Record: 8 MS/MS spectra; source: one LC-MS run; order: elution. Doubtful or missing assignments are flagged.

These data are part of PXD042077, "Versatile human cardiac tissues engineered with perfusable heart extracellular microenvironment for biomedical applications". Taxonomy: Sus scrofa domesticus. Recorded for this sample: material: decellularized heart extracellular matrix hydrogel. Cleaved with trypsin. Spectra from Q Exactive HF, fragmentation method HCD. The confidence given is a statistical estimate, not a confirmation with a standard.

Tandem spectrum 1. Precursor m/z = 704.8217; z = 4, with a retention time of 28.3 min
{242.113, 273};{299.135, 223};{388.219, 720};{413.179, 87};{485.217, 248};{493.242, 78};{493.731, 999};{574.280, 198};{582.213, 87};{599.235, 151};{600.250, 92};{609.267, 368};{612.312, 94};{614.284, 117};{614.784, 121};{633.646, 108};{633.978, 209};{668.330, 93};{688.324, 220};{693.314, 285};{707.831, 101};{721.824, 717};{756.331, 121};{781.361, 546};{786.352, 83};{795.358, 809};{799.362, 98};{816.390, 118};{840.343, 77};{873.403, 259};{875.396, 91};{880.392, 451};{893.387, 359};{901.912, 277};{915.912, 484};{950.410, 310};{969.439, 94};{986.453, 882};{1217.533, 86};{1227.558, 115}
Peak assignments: 388.22 y4, 574.28 y6, 688.32 y7, 816.39 y8, 873.40 y9, 986.45 y10, 493.73 y10(2+), 1227.56 y13, 614.28 y13(2+), 756.33 b8, 893.39 b9, 950.41 b10, 1217.53 b13, 609.27 b13(2+), 693.31 b15(2+), 721.82 b16(2+), 795.36 b17(2+), 880.39 b19(2+), 915.91 b20(2+), 799.36 y8-17, 969.44 y10-17, 485.22 y10-17(2+), 786.35 b17-18(2+), 242.11 int. P[+15.9949]GA, 299.14 int. P[+15.9949]GQ, 413.18 int. P[+15.9949]GQN, 493.24 int. PP[+15.9949]GPAG, 614.78 y13(2+)+i
Likeliest peptide: GGP[+15.9949]GERGEHGPP[+15.9949]GPAGFP[+15.9949]GAP[+15.9949]GQNGEP[+15.9949]GAK
P(correct): 35%

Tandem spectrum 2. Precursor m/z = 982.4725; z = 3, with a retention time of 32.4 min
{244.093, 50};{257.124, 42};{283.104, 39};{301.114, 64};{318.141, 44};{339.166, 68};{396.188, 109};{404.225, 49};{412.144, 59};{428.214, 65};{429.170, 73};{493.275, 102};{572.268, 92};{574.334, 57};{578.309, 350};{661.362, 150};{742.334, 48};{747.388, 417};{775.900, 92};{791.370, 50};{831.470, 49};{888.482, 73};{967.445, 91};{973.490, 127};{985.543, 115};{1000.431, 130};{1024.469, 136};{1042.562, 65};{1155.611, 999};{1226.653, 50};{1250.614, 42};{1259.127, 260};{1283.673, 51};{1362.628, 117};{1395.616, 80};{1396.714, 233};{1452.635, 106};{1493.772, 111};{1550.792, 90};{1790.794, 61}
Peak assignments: 404.23 y4, 574.33 y6, 661.36 y7, 831.47 y9, 888.48 y10, 985.54 y11, 493.28 y11(2+), 1042.56 y12, 1155.61 y13, 578.31 y13(2+), 1226.65 y14, 1283.67 y15, 1396.71 y16, 1493.77 y17, 747.39 y17(2+), 1550.79 y18, 775.90 y18(2+), 973.49 y22(2+), 1259.13 y28(2+), 244.09 b3, 301.11 b4, 429.17 b5, 1000.43 b11, 1395.62 b15, 1452.64 b16, 1790.79 b20, 1250.61 y28-17(2+), 283.10 b4-18, 412.14 b5-17, 257.12 int. AGQ, 339.17 int. PP[+15.9949]GA, 396.19 int. P[+15.9949]GPQ, 428.21 int. P[+15.9949]GEK, 572.27 int. P[+15.9949]GEKGS
Likeliest peptide: GDAGQP[+15.9949]GEKGSP[+15.9949]GPQGPP[+15.9949]GAP[+15.9949]GPGGISGITGAR
P(correct): 65%

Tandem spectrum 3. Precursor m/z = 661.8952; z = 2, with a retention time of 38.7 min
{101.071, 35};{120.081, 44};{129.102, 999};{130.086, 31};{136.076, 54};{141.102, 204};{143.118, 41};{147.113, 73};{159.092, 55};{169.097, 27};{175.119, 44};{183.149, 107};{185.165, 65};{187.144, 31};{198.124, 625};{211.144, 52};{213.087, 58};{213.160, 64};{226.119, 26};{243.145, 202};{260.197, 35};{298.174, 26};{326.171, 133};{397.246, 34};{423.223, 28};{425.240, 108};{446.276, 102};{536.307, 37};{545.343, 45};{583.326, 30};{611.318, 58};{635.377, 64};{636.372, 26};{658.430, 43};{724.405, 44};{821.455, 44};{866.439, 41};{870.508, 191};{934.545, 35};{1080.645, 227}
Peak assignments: 147.11 y1, 260.20 y2, 446.28 y3, 545.34 y4, 658.43 y5, 870.51 y7, 1080.65 y9, 243.15 b2, 129.10 y1-18, 130.09 y1-17, 226.12 b2-17, 326.17 int. IPD, 423.22 int. PIPD, 425.24 int. PDIV, 536.31 int. PIPDI, 611.32 int. PDIVW, 635.38 int. PIPDIV, 724.41 int. PDIVWL, 159.09 Imm-W
Likeliest peptide: [+57.0215]-GKPIPDIVWLK
P(correct): 70%

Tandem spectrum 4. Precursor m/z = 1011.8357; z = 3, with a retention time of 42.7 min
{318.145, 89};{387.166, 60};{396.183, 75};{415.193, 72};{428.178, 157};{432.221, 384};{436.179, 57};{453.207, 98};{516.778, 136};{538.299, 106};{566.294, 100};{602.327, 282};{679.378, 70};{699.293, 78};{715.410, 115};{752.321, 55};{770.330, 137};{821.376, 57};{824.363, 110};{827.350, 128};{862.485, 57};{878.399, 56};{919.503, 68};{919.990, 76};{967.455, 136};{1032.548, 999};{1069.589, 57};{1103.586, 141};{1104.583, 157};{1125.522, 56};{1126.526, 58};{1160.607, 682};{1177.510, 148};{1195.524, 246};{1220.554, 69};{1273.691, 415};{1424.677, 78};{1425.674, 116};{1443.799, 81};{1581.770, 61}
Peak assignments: 432.22 y4, 602.33 y6, 715.41 y7, 862.49 y8, 919.50 y9, 1032.55 y10, 516.78 y10(2+), 1103.59 y11, 1160.61 y12, 1273.69 y13, 1443.80 y15, 919.99 y19(2+), 428.18 b5, 699.29 b8, 770.33 b9, 827.35 b10, 1195.52 b14, 415.19 y4-17, 752.32 b9-18, 1177.51 b14-18, 318.15 int. P[+15.9949]GF, 453.21 int. P[+15.9949]GPQG, 566.29 int. P[+15.9949]GPQGI, 1104.58 y11+i
Likeliest peptide: GPSGEP[+15.9949]GTAGPP[+15.9949]GTP[+15.9949]GPQGILGAP[+15.9949]GFLGLP[+15.9949]GSR
P(correct): 35%

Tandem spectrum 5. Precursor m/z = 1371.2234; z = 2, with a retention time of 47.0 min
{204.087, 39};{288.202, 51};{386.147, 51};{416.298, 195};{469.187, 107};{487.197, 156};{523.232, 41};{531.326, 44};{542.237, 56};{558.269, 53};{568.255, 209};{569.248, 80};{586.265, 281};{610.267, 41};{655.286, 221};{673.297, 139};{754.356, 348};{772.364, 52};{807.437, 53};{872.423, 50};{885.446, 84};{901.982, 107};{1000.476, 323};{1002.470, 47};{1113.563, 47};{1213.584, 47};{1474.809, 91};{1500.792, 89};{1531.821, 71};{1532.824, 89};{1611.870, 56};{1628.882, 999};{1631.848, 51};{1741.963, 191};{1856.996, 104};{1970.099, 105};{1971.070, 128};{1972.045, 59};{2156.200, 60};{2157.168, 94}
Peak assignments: 416.30 y3, 531.33 y4, 807.44 y6, 1474.81 y12, 1531.82 y13, 1628.88 y14, 1741.96 y15, 1857.00 y16, 1970.10 y17, 2156.20 y19, 386.15 b3, 487.20 b4, 586.27 b5, 673.30 b6, 772.36 b7, 885.45 b8, 1000.48 b9, 1113.56 b10, 1611.87 y14-17, 469.19 b4-18, 568.26 b5-18, 655.29 b6-18, 754.36 b7-18, 558.27 a5, 1532.82 y13+i
Likeliest peptide: [+57.0215]-APC[+57.0215]TVSVLDIPGPPINFVFEDIRK
P(correct): 75%

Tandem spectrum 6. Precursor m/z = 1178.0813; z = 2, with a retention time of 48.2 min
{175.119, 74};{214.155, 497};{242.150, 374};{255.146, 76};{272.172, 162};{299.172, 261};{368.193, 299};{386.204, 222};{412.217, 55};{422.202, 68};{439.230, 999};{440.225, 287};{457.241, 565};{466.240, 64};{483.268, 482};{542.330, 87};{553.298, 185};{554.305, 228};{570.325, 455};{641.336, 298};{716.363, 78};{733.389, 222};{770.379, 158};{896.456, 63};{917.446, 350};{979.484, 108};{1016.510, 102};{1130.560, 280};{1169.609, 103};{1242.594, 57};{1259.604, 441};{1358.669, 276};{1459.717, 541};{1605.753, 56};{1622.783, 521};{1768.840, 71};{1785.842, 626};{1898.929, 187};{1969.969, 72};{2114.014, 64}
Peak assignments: 175.12 y1, 272.17 y2, 483.27 y4, 554.31 y5, 641.34 y6, 770.38 y7, 917.45 y8, 1016.51 y9, 1130.56 y10, 1259.60 y11, 1358.67 y12, 1459.72 y13, 1622.78 y14, 1785.84 y15, 1898.93 y16, 2114.01 y19, 242.15 b2, 299.17 b3, 386.20 b4, 457.24 b5, 570.33 b6, 733.39 b7, 896.46 b8, 1969.97 b18, 255.15 y2-17, 466.24 y4-17, 1605.75 y14-17, 368.19 b4-18, 439.23 b5-18, 979.48 b9-18, 214.16 a2, 542.33 a6
Likeliest peptide: [+57.0215]-ALGSAIYYTVENVFESAPNPR
P(correct): 60%

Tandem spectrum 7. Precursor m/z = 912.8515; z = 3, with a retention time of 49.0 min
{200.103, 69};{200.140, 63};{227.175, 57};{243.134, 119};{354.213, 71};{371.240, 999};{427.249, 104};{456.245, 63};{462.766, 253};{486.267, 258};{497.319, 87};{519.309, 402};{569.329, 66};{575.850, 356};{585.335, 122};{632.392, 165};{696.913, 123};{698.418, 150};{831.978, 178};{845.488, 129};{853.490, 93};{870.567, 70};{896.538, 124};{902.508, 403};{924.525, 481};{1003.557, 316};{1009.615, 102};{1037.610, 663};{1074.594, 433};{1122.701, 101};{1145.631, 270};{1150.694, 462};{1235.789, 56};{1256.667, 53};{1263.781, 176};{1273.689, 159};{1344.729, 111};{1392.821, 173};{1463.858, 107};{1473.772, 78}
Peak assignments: 371.24 y3, 486.27 y4, 585.34 y5, 698.42 y6, 845.49 y7, 902.51 y8, 1003.56 y9, 1074.59 y10, 1145.63 y11, 1273.69 y12, 1344.73 y13, 1473.77 y14, 497.32 b4, 853.49 b8, 427.25 b8(2+), 924.53 b9, 462.77 b9(2+), 1037.61 b10, 519.31 b10(2+), 1150.69 b11, 575.85 b11(2+), 1263.78 b12, 632.39 b12(2+), 1392.82 b13, 696.91 b13(2+), 1463.86 b14, 831.98 b16(2+), 354.21 y3-17, 1256.67 y12-17, 200.14 a2, 1009.62 a10, 1122.70 a11, 1235.79 a12, 200.10 int. AQ, 227.18 int. LL, 243.13 int. LE
Likeliest peptide: [+57.0215]-GLLRPSTAALLLEAQAATGFLVDPVR
P(correct): 65%

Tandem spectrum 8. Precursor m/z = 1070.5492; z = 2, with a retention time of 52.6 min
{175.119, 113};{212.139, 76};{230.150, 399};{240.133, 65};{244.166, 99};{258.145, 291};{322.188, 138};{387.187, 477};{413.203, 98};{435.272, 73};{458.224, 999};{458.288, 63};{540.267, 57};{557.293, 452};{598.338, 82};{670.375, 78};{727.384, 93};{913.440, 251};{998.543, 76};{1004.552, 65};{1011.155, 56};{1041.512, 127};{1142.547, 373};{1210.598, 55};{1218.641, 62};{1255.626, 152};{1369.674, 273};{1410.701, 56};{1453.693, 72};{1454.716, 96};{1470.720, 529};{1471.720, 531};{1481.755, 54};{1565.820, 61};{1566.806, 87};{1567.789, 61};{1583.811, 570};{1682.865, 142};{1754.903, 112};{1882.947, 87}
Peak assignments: 175.12 y1, 322.19 y2, 435.27 y3, 598.34 y4, 727.38 y5, 913.44 y7, 1041.51 y8, 1142.55 y9, 1255.63 y10, 1369.67 y11, 1470.72 y12, 1583.81 y13, 1682.87 y14, 1882.95 y16, 258.15 b2, 387.19 b3, 458.22 b4, 557.29 b5, 670.38 b6, 998.54 b9, 1453.69 y12-17, 240.13 b2-18, 230.15 a2, 1471.72 y12+i
Likeliest peptide: [+57.0215]-SLEAVITNLTQGEEYLFR
P(correct): 70%